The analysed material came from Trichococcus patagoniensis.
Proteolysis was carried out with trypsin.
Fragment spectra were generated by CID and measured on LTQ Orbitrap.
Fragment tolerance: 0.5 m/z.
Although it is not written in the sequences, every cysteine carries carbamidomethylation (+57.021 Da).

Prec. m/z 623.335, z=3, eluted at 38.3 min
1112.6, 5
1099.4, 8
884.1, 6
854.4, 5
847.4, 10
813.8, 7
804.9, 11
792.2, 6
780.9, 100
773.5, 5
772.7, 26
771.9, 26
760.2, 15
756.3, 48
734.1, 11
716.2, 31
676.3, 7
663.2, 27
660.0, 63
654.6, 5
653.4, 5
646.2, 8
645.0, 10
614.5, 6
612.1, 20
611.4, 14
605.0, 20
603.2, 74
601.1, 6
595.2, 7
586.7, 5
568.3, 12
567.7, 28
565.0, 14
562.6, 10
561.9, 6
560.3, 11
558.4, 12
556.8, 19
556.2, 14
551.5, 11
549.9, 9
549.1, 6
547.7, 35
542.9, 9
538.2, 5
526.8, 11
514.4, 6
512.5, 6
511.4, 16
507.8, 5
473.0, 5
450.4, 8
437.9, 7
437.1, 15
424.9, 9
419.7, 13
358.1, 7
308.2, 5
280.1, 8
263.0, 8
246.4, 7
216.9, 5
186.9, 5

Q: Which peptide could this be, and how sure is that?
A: CFELIALHQPVTGNLR
Estimated confidence: 0.99

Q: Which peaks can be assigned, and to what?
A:
mz,ion
280.1,a2+
437.1,b3+
511.4,y9++
547.7,b9-H2O++
549.9,b4+
556.8,b9++
560.3,y5+
567.7,y10++
603.2,y11++
660.0,y12++
663.2,b5+
716.2,y13++ or b6-H2O+
734.1,b6+ or b13++
756.3,y7+
771.9,y14-H2O++
780.9,y14++
847.4,b7+ or b15++
854.4,y15++
1112.6,b9+